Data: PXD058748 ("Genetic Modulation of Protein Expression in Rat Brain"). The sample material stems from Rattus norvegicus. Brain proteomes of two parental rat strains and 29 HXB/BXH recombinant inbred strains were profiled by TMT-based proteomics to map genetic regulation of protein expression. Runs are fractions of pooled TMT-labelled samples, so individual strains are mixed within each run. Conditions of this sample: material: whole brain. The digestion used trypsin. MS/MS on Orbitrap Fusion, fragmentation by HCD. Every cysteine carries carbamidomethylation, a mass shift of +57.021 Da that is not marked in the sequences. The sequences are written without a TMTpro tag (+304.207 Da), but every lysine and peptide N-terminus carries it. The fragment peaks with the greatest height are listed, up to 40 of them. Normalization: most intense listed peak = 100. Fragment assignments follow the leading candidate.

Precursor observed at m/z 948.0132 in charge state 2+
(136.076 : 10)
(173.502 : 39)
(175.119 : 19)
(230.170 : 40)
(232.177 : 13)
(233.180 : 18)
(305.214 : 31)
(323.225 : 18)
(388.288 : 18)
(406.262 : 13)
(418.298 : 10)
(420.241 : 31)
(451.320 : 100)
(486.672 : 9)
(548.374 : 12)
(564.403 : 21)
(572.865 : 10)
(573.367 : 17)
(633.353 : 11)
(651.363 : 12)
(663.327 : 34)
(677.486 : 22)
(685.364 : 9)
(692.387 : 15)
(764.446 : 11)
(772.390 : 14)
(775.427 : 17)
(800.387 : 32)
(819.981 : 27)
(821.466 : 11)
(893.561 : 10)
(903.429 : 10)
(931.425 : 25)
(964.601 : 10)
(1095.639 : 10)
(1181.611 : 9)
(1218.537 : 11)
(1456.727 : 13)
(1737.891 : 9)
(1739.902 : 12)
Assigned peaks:
y1 451.320
y2 564.403
y3 677.486
y5 893.561
y6 964.601
y7 1095.639
b1 420.241
b3 663.327
b4 800.387
b5 931.425
b8 1218.537
a4 772.390
a5 903.429
whole tag 305.214
Proposed sequence: DQDHMASELLK 99%
Modified residues: only the fixed ones; Precursor mass error: +0.2 ppm; Backbone bonds with an ion: 8 of 10; Protein: Microtubule-associated protein 6 (Map6, Q63560)